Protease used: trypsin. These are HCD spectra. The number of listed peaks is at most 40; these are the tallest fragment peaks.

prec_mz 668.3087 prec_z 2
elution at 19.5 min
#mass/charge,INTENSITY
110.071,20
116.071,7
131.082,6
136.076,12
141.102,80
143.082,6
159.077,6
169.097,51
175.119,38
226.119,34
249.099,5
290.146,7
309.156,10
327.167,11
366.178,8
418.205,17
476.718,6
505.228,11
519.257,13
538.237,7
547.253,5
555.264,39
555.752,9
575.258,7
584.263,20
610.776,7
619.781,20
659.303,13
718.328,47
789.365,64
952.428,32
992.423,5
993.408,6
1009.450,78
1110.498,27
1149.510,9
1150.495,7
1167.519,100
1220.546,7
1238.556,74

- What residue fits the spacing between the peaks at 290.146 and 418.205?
  The two peaks differ by 128.059; this matches glutamine (Q), residue mass 128.059.

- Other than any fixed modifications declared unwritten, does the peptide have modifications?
  No modifications to list.

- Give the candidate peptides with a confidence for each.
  {"PAGTGYAYHQDR": 0.99}

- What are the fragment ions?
  H immonium	110.07
GT-CO internal	131.08
Y immonium	136.08
a2	141.10
GT internal	159.08
b2	169.10
y1	175.12
b3	226.12
y2	290.15
b4-H2O	309.16
b4	327.17
b5-H2O	366.18
y3	418.21
y7++	476.72
y8++	505.23
a6	519.26
y4-NH3	538.24
b6	547.25
y4	555.26
y9++	555.75
y10-H2O++	575.26
y10++	584.26
y11-H2O++	610.78
y11++	619.78
parent-H2O++	659.30
y5	718.33
y6	789.37
y7	952.43
y8-NH3	992.42
y8	1009.45
y9	1110.50
y10-H2O	1149.51
y10-NH3	1150.50
y10	1167.52
y11-H2O	1220.55
y11	1238.56

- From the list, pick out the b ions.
  b2, b3, b4 and b6.

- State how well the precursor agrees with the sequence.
  Compared with the calculated m/z (668.3075), the error amounts to +1.9 ppm.

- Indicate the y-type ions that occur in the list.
  y1, y2, y3, y4, y5, y6, y7, y8, y9, y10 and y11.